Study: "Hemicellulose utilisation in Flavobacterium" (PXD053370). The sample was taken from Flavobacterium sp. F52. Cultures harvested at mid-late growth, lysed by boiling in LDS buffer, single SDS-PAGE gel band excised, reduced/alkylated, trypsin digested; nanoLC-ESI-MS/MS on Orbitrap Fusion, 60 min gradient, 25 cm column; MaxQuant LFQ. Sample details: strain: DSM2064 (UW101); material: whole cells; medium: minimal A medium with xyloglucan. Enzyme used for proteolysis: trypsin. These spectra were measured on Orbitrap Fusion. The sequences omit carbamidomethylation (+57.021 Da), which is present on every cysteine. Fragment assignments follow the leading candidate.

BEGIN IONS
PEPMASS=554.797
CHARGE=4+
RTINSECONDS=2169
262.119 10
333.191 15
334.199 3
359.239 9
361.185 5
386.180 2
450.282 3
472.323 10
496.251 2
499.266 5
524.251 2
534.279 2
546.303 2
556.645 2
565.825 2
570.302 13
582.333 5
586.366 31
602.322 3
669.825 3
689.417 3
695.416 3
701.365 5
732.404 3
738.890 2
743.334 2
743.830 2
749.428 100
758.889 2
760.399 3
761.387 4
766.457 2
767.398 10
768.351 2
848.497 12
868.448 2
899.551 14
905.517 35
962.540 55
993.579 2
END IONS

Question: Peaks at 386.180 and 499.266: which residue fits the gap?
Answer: The gap is 113.086, which matches leucine or isoleucine (L/I), residue mass 113.084.

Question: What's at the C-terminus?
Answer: Lysine (K).

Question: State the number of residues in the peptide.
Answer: It has 21 residues.

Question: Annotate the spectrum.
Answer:
mz,ion
582.333,y5
695.416,y6
766.457,y7
993.579,y9
565.825,y10^2
738.890,y14^2
767.398,y15^2
386.180,b3
499.266,b4
570.302,b5
761.387,b15^2
749.428,y7-NH3
701.365,y13-H2O^2
758.889,y15-NH3^2
333.191,b6-H2O^2

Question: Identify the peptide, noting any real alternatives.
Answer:
1. THFIAIGGSAMHNLALALHNK	fairly confident, 90%
2. THFIAIGGAAM[Oxidation]HNLALALHNK	doubtful, 10%
Likely co-fragmented peptide: FGGVYNILAR, 2+, precursor 555.30. Ions: b3 262.119, y3 359.239, b4 361.185, y4 472.323, b5 524.251, y5 586.366, y7 848.497, y8 905.517, y9 962.540